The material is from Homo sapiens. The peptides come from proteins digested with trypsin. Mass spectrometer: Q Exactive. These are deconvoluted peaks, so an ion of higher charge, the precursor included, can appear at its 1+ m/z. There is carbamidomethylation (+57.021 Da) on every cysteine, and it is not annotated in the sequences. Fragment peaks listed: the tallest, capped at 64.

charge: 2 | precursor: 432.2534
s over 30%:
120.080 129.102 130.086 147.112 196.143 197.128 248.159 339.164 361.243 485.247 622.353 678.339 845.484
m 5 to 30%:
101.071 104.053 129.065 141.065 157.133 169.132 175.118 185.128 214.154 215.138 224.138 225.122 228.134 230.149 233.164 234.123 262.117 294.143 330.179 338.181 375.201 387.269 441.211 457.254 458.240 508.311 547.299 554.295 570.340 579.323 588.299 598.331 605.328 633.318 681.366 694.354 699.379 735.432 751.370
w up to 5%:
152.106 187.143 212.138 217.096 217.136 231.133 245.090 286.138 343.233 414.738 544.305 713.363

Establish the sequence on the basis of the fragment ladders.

The precursor is at m/z 432.2534, its charge is 2+, and its neutral mass is 862.492 Da.

Take water plus a proton (19.018) as the start and read the y series from the C-terminus:
y1 147.112: +128.094 = K
y2 248.159: +101.047 = T
y3 361.243: +113.084 = L/I
y4 508.311: +147.068 = F
y5 622.353: +114.042 = N
y6 735.432: +113.079 = L/I
MH+ - last y ion: 128.07 = Q

Peptide: QLNFLTK | calculated mass: 862.491 Da. The steps do not tell L from I, so the letters chosen there are not shown by the ladders.

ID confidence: 99%
Explained peaks: {"147.11": "y1 +K", "248.16": "y2 +T", "361.24": "y3 +L", "508.31": "y4 +F", "622.35": "y5 +N", "735.43": "y6 +L", "129.10": "y1-H2O", "130.09": "y1-NH3", "230.15": "y2-H2O", "231.13": "y2-NH3", "343.23": "y3-H2O", "605.33": "y5-NH3", "224.14": "b2-H2O", "225.12": "b2-NH3", "338.18": "b3-H2O", "339.16": "b3-NH3", "485.25": "b4-H2O", "598.33": "b5-H2O", "699.38": "b6-H2O", "101.07": "a1", "214.15": "a2", "187.14": "LT-CO internal", "197.13": "LT-H2O internal", "215.14": "LT internal", "228.13": "LN internal", "234.12": "NF-CO internal", "262.12": "NF internal", "375.20": "LNF internal", "120.08": "imm F"}